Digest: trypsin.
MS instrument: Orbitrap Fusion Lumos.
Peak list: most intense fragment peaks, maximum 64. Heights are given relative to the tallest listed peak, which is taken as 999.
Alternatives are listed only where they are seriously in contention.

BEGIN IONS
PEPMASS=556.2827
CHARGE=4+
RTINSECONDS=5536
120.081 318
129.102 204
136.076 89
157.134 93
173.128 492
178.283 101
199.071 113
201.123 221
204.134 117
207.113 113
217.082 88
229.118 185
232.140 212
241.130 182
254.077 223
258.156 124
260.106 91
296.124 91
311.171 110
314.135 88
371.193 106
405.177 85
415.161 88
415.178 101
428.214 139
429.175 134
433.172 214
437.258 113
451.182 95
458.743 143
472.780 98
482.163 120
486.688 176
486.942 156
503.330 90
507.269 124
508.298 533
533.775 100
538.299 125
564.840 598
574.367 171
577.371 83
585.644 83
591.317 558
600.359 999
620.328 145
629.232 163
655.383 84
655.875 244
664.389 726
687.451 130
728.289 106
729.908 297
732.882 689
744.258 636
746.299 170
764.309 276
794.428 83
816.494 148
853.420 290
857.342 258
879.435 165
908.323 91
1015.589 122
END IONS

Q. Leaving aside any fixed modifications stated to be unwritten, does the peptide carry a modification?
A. No modifications to list.

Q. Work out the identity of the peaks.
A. {"imm F": 120.081, "y1-H2O": 129.102, "int(SL-CO)": 173.128, "b2-H2O": 199.071, "int(SL)": 201.123, "b2": 217.082, "int(MQ)": 260.106, "int(PSE-H2O)": 296.124, "int(PSE)": 314.135, "int(QEL)": 371.193, "b4-H2O": 433.172, "b4": 451.182, "y8²⁺": 472.780, "y13³⁺": 486.942, "y4": 503.330, "y9²⁺": 508.298, "y10²⁺": 564.840, "y5": 574.367, "y16³⁺": 591.317, "y11²⁺": 600.359, "y17³⁺": 620.328, "y12-H2O²⁺": 655.383, "y12-NH3²⁺": 655.875, "y12²⁺": 664.389, "y6": 687.451, "y13²⁺": 729.908, "b7-H2O": 746.299, "b7": 764.309, "y14²⁺": 794.428, "y7": 816.494, "y9": 1015.589}

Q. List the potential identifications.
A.
1. ESFSPSEMQAIAQELASLRK	99%

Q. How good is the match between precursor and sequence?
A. The calculated m/z comes out at 556.2835, for an error of -1.4 ppm.